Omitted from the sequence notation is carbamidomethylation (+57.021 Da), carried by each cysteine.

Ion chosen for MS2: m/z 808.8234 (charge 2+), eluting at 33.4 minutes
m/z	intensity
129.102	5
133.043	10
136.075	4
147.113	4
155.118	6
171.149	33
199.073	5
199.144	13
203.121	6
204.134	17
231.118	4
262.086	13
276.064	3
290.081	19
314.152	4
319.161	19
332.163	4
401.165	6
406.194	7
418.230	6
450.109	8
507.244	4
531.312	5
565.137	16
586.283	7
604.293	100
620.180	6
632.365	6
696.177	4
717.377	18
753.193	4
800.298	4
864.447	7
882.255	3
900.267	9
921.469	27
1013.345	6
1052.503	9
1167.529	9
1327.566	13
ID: CECDMGFIPTSDGK [99%]
Explained intensity: 77%
Cleavages seen: 12 of 13
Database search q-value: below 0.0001
Order taken from the database: C1-E2
Fragment annotation: 147.113 y1; 204.134 y2; 319.161 y3; 406.194 y4; 507.244 y5; 604.293 y6; 717.377 y7; 864.447 y8; 921.469 y9; 1052.503 y10; 1167.529 y11; 1327.566 y12; 290.081 b2; 450.109 b3; 565.137 b4; 696.177 b5; 753.193 b6; 900.267 b7; 1013.345 b8; 129.102 y1-H2O; 586.283 y6-H2O; 882.255 b7-H2O; 133.043 a1; 262.086 a2; 276.064 CD internal; 401.165 PTSD internal

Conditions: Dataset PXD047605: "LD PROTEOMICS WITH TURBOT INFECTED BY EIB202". The sample was taken from Scophthalmus maximus. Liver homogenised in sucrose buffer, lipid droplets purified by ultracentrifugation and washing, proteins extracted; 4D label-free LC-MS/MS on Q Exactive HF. The sample: material: liver lipid droplets; time: 48 hours post-injection; treatment: PBS injection (control). The proteins had been digested by trypsin. Peptides were fragmented with HCD and the spectra were recorded on Q Exactive HF.